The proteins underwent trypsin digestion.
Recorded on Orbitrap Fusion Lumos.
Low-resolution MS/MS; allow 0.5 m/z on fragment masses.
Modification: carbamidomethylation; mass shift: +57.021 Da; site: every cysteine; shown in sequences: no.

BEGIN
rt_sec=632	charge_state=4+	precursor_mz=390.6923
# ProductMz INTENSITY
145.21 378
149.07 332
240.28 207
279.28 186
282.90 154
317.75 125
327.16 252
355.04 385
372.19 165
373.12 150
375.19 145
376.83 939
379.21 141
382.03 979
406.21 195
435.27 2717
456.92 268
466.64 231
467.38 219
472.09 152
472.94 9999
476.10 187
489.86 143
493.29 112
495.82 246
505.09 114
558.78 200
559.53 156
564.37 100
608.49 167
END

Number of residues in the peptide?
A total of 15 residues.

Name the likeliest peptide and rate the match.
GSLSVGDKDHACSVK, confident

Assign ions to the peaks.
145.21 b2, 240.28 b3-H2O, 327.16 b4-H2O, 435.27 y12³⁺, 472.94 y8²⁺